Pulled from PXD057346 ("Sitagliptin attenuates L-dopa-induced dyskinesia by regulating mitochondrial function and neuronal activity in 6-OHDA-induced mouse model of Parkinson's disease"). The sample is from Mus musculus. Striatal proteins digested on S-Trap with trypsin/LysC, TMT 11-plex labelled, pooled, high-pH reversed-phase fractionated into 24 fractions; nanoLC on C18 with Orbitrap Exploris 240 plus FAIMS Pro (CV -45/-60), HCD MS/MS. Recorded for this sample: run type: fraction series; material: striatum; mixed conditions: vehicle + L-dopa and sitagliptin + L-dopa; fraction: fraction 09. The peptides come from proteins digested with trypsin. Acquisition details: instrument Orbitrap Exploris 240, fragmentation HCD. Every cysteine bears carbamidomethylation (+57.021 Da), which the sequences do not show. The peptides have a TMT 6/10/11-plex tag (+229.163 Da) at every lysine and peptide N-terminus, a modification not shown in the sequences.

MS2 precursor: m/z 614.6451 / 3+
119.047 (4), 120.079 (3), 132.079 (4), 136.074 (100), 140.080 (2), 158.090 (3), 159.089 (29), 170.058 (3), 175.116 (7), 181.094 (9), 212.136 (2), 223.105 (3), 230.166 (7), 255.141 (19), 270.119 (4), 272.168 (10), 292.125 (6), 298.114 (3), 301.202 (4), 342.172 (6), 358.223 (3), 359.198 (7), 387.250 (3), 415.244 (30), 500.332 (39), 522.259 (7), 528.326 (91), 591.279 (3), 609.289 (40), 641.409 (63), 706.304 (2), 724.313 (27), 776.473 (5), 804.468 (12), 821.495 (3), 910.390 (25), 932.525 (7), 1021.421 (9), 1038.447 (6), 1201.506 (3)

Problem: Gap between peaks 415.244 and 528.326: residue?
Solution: Taking the difference yields 113.082, in agreement with leucine or isoleucine (L/I), residue mass 113.084.

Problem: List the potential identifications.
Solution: AGGLIYQWDSYSPR
Confidence: very strong

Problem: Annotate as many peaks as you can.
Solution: imm(Y) 136.074, b4 528.326, b5 641.409, y5 609.289, a4 500.332, b3 415.244, imm(W) 159.089, y6 724.313, y7 910.390, y2-NH3 255.141, b6 804.468, y2 272.168, y8-NH3 1021.421, y3 359.198, y4 522.259, y1 175.116, b7 932.525, whole tag 230.166, y8 1038.447, y3-NH3 342.172, int. YQ 292.125, a6 776.473, b1 301.202, y9 1201.506, b2 358.223, y1-NH3 158.090, y5-H2O 591.279, a3 387.250, y6-H2O 706.304

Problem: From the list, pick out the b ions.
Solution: b1, b2, b3, b4, b5, b6 and b7.

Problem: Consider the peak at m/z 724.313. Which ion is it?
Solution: You are looking at y6 at m/z 724.313, which corresponds to the last 6 residues (DSYSPR), charge 1+.